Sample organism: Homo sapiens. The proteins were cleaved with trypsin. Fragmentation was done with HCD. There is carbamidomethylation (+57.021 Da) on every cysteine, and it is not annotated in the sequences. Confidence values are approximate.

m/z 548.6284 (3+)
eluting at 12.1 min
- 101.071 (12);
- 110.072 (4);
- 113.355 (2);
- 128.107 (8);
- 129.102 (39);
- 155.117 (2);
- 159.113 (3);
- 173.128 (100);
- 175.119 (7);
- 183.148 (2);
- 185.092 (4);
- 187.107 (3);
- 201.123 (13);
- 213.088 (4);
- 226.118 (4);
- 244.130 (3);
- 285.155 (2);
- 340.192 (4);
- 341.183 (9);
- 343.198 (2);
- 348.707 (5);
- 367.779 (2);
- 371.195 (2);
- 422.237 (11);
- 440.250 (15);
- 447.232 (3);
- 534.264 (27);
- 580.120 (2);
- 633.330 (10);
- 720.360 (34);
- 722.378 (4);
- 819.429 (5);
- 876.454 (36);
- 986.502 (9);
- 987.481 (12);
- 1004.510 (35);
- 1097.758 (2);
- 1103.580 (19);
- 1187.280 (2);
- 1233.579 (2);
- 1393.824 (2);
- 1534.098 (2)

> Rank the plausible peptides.
TVPDKVQGVSVSNSAR [very strong]

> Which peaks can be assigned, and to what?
{"101.07": "Q immonium", "159.11": "internal VS-CO", "173.13": "a2+", "175.12": "y1+", "185.09": "internal PD-CO", "187.11": "internal VS", "201.12": "b2+", "213.09": "internal PD", "244.13": "internal DK", "285.16": "internal VQG", "341.18": "internal PDK", "343.20": "internal DKV", "440.25": "internal VPDK", "447.23": "y4+", "534.26": "y5+", "633.33": "y6+", "720.36": "y7+", "722.38": "y14++", "819.43": "y8+", "876.45": "y9+", "986.50": "y10-H2O+", "987.48": "y10-NH3+", "1004.51": "y10+", "1103.58": "y11+"}

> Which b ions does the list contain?
b2.

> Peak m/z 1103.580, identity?
Peak at m/z 1103.580, assigned y11+: the last 11 residues (VQGVSVSNSAR), charge 1+.

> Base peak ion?
The peak at m/z 173.128 is assigned to a2+, which represents the first 2 residues (TV), charge 1+, minus CO.

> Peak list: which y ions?
y1, y4, y5, y6, y7, y8, y9, y10, y11 and y14.